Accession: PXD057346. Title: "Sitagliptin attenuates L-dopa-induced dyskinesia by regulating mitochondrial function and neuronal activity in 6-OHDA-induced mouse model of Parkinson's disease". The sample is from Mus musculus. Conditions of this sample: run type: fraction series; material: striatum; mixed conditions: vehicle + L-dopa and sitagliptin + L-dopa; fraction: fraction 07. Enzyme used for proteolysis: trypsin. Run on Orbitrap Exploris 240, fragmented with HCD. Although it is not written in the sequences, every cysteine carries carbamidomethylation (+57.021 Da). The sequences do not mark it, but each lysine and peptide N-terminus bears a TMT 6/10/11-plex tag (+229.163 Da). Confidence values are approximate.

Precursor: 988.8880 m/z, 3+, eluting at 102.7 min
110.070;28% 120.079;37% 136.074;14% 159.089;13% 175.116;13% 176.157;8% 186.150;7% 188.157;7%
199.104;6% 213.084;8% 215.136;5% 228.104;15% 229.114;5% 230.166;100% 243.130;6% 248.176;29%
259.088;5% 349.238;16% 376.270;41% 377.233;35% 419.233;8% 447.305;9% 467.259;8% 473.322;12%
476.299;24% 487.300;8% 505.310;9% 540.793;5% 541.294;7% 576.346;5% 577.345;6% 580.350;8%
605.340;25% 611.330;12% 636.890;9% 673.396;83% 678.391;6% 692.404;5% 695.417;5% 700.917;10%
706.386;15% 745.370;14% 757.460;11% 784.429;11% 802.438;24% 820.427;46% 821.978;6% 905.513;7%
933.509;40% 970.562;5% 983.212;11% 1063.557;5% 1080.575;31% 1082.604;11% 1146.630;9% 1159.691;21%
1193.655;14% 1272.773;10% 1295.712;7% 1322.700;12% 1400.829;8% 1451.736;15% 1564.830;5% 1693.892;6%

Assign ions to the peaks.
y1+ +K = 376.270; y2+ +E = 505.310; y3+ +A = 576.346; y4+ +P = 673.396; y5+ +E = 802.438; y6+ +K = 1159.691; y6++ = 580.350; y7+ +I = 1272.773; y7++ = 636.890; y8+ +Q = 1400.829; y8++ = 700.917; y9++ +I = 757.460; y10++ +E = 821.978; b1+ +F = 377.233; b2+ +V = 476.299; b3+ +E = 605.340; b4+ +T = 706.386; b5+ +N = 820.427; b6+ +L = 933.509; b7+ +F = 1080.575; b8+ +L = 1193.655; b9+ +E = 1322.700; b10+ +E = 1451.736; b11+ +I = 1564.830; b15++ = 1146.630; y2-H2O+ = 487.300; y5-H2O+ = 784.429; y8-NH3++ = 692.404; b7-NH3+ = 1063.557; a1+ = 349.238; a3+ = 577.345; a4+ = 678.391; a6+ = 905.513; parent-NH3+++ = 983.212; int(LE-CO) = 215.136; int(VE) = 229.114; int(LE) = 243.130; int(EE) = 259.088; immonium F = 120.079; tag ion = 230.166

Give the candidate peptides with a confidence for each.
FVETNLFLEEIQIKEPAEK, probability 99%